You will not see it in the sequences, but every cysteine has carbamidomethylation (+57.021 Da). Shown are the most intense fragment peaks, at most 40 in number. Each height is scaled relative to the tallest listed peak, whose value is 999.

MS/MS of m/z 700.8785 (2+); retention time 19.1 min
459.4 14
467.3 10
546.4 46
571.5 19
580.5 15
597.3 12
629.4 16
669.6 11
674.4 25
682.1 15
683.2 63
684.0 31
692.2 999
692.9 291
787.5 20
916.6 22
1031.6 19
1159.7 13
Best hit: QLQDELKSQGVR
How sure: 0.99
Calculated monoisotopic mass: 1399.7419 Da | Matched intensity: 69% | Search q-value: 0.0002 | Neutral mass: 1399.742 Da | Residues the ladder does not order: Q1-D4, E5-L6, Q9-R12
Peak annotations: y4 at 459.4, b4-18 at 467.3, y5 at 546.4, b5-17 at 597.3, y6 at 674.4, p-18(2+) at 692.2, y8 at 916.6

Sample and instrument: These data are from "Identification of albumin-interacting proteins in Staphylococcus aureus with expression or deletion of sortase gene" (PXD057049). Organism: Staphylococcus aureus. Sample details: genotype: srtA deletion; treatment: albumin bait; extract: albumin pull-down. Protein digestion was performed with trypsin. The mass spectrometer used was LTQ Orbitrap Elite, with CID as the fragmentation method. Fragment masses are of low resolution, good to about 0.5 m/z.